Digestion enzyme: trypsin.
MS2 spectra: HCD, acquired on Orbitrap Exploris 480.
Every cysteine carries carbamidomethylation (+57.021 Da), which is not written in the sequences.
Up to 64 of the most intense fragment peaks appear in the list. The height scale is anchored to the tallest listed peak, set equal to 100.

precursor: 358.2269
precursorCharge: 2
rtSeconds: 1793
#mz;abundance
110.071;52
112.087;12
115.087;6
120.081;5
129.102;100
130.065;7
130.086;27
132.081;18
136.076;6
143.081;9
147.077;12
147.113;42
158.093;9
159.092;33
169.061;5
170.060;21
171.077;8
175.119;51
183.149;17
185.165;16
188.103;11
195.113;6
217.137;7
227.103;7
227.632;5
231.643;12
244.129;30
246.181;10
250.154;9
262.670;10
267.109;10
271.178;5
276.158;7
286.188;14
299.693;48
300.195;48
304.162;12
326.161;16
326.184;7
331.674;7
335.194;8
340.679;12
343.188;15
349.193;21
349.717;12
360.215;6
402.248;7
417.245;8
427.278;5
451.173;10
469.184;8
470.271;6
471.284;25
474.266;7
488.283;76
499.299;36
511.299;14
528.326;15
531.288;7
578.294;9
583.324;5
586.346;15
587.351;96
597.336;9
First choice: KVGNAVK
Assignment confidence: 0.85
Also possible: nothing close
Monoisotopic mass: 714.4388 Da | Bonds covered: 4 of 6 | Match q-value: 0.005 | Organism: Dehalobacter restrictus | Residues whose order the peaks leave open: G3-A5
What each peak is: 147.113 [y1]; 246.181 [y2]; 488.283 [y5]; 587.351 [y6]; 470.271 [b5]; 129.102 [y1-H2O]; 130.086 [y1-NH3]; 300.195 [y3-NH3]; 349.717 [prec-NH3++]